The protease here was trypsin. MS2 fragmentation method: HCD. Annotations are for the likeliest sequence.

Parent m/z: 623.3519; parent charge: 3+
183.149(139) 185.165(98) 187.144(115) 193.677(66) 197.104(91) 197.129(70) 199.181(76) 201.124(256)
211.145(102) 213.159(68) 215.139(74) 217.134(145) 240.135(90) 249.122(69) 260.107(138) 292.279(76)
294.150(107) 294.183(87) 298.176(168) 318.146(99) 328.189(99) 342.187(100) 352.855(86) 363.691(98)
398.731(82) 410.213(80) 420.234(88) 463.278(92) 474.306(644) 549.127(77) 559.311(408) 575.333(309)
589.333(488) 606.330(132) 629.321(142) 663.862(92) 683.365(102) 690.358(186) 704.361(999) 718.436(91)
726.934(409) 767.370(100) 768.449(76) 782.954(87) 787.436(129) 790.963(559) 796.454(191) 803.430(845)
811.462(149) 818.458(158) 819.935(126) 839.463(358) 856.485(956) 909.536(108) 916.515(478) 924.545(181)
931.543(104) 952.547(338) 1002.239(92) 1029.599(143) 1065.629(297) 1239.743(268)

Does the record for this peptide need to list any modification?
No, nothing to report.

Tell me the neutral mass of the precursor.
1867.034 Da, calculated as (m/z − 1.00728) × 3.

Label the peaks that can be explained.
474.306 = y4+; 589.333 = y5+ +D; 704.361 = y6+ +D; 803.430 = y7+ +V; 916.515 = y8+ +L; 1029.599 = y9+ +I; 1239.743 = y11+ +PI; 726.934 = y13++ +GR; 790.963 = y14++ +Q; 856.485 = y15++ +M; 629.321 = b6+; 363.691 = b7++ +P; 839.463 = b8+ +I; 420.234 = b8++; 952.547 = b9+ +I; 1065.629 = b10+ +L; 811.462 = a8+; 924.545 = a9+; 183.149 = PI-CO internal; 185.165 = LV-CO internal; 201.124 = SI internal; 211.145 = PI internal; 213.159 = LV internal; 260.107 = MQ internal; 328.189 = LVD internal

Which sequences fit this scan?
GVMQGRPIILVDDSIVR
P(correct): 99%

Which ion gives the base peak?
The ion y6+ gives the peak at m/z 704.361; it corresponds to the last 6 residues (DDSIVR), charge 1+.

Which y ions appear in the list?
y4, y5, y6, y7, y8, y9, y11, y13, y14 and y15.

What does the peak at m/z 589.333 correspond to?
For m/z 589.333, the assignment is y5+: the last 5 residues (DSIVR), charge 1+.